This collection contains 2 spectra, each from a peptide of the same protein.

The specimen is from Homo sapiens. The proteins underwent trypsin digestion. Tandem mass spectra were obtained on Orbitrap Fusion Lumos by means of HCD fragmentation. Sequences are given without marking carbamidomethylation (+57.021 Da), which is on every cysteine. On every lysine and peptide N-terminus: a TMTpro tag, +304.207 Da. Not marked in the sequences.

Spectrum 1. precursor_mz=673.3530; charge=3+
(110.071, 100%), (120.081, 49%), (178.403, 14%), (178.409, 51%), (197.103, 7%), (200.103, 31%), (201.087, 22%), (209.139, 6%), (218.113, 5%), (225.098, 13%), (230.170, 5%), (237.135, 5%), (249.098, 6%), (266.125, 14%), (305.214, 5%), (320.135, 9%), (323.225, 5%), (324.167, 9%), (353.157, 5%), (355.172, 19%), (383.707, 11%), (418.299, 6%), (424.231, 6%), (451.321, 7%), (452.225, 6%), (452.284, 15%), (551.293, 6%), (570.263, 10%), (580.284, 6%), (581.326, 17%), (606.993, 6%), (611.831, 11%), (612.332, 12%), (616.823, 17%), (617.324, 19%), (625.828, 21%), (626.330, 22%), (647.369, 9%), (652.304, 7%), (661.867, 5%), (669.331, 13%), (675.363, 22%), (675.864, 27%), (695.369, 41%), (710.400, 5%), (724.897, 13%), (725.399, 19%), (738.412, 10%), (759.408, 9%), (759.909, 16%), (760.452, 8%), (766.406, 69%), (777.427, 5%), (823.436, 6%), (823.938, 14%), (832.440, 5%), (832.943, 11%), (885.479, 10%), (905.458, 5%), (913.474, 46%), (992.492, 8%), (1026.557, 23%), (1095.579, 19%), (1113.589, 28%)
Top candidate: FENAFLSHVVSQHQA, 99%
Assignments: immonium H at 110.071 | immonium F at 120.081 | int SH-CO at 197.103 | y2-H2O at 200.103 | y2-NH3 at 201.087 | int HV-CO at 209.139 | y2 at 218.113 | int SH at 225.098 | int HV at 237.135 | int QH at 266.125 | whole tag at 305.214 | int SHV at 324.167 | int SQH at 353.157 | y3 at 355.172 | int VSQH at 452.225 | b1 at 452.284 | y5 at 570.263 | b2 at 581.326 | b8-H2O²⁺ at 616.823 | b8-H2O²⁺ iso1 at 617.324 | b8²⁺ at 625.828 | b8²⁺ iso1 at 626.330 | y6-NH3 at 652.304 | y6 at 669.331 | b9²⁺ at 675.363 | b9²⁺ iso1 at 675.864 | b3 at 695.369 | b10²⁺ at 724.897 | b10²⁺ iso1 at 725.399 | a4 at 738.412 | b11-H2O²⁺ at 759.408 | b11-H2O²⁺ iso1 at 759.909 | b4 at 766.406 | b12-H2O²⁺ at 823.436 | b12²⁺ at 832.440 | a5 at 885.479 | y8 at 905.458 | b5 at 913.474 | y9 at 992.492 | b6 at 1026.557 | b7-H2O at 1095.579 | b7 at 1113.589

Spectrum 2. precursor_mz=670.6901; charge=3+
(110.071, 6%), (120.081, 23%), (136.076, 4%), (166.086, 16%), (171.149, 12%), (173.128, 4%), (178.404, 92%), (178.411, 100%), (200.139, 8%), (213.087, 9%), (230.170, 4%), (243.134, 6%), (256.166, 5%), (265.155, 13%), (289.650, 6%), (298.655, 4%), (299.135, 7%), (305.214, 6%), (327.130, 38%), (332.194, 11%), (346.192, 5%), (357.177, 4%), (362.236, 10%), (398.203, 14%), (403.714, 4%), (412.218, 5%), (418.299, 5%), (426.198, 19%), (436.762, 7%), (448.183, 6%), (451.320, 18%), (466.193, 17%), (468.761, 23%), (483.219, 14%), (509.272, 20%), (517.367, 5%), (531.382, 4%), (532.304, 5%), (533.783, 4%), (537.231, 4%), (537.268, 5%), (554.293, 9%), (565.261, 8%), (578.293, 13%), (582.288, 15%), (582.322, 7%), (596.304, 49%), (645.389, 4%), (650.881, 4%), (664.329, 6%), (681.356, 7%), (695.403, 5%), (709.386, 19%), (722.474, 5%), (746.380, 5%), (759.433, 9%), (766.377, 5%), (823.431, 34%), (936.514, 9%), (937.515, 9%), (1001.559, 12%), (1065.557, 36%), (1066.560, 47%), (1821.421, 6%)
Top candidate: GM(+15.99)SLNLEPDNVGVVVF, 99%
Assignments: immonium F at 120.081 | y1 at 166.086 | int VGV at 256.166 | y2 at 265.155 | whole tag at 305.214 | int PDN at 327.130 | int NLE at 357.177 | b1 at 362.236 | int PDNV at 426.198 | int PDNVG at 483.219 | b2 at 509.272 | b3-CH4SO at 532.304 | b3-H2O at 578.293 | int PDNVGV at 582.288 | b3 at 596.304 | b4-CH4SO at 645.389 | b4 at 709.386 | b5-CH4SO at 759.433 | b5 at 823.431 | b6 at 936.514 | b6 iso1 at 937.515 | b7-CH4SO at 1001.559 | b7 at 1065.557 | b7 iso1 at 1066.560

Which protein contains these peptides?
ATP synthase F(1) complex subunit alpha, mitochondrial (ATP5F1A, P25705).

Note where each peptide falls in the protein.
GMSLNLEPDNVGVVVF (104-119), FENAFLSHVVSQHQA (507-521).

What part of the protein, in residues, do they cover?
31 of the 553 residues, or 6%.